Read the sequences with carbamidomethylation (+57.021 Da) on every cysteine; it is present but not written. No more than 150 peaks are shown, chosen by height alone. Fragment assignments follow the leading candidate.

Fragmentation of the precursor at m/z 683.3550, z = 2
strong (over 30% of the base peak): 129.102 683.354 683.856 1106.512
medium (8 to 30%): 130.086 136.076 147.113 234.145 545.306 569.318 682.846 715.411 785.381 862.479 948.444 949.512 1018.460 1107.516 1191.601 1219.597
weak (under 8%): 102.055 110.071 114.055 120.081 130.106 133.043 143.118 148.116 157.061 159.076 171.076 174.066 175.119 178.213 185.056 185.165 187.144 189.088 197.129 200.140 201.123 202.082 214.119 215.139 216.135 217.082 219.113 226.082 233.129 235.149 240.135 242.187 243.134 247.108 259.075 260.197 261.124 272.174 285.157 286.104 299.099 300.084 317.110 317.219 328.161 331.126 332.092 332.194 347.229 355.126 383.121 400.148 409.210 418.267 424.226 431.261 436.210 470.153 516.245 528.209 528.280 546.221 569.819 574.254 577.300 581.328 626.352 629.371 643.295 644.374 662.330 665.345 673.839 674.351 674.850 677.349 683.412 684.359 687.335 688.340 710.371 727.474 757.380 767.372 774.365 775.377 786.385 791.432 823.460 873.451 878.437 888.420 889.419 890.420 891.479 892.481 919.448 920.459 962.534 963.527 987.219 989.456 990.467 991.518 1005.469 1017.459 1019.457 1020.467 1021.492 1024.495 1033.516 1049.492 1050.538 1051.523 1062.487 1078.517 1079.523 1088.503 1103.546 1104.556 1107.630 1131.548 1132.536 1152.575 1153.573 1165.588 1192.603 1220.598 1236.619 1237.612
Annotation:
- 147.11: y1 +K
- 260.20: y2 +I
- 317.22: y3 +G
- 418.27: y4 +T
- 581.33: y5 +Y
- 710.37: y6 +E
- 823.46: y7 +L
- 569.32: y10++ +GTR
- 114.06: b1 +[Acetyl]-A
- 286.10: b3 +DG
- 785.38: b7
- 948.44: b8 +Y
- 1049.49: b9 +T
- 1106.51: b10 +G
- 1219.60: b11 +I
- 129.10: y1-H2O
- 130.09: y1-NH3
- 242.19: y2-H2O
- 962.53: y8-NH3
- 767.37: b7-H2O
- 516.25: b9-H2O++
- 1088.50: b10-H2O
- 757.38: a7
- 920.46: a8
- 1021.49: a9
- 1078.52: a10
- 1191.60: a11
- 674.35: precursor-H2O++
- 683.35: precursor++
- 102.06: E immonium
- 136.08: Y immonium
- 130.11: y1-H2O iso1
- 148.12: y1 iso1
- 569.82: y10++ iso1
- 674.85: precursor-H2O++ iso1
- 683.86: precursor++ iso1
- 684.36: precursor++ iso2
- 786.39: b7 iso1
- 1079.52: a10 iso1
- 1107.52: b10 iso1
- 1192.60: a11 iso1
- 1220.60: b11 iso1
Candidate peptides:
1) [Acetyl]-ADGTRLEYTGIK - 99%
Theoretical neutral mass: 1364.6936 Da; Precursor error: +1.4 ppm; Share of listed intensity explained: 54%; Bonds covered: 10 of 11; Neutral mass: 1364.695 Da; Order not shown by the fragments: T4-R5

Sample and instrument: Organism: Borreliella burgdorferi.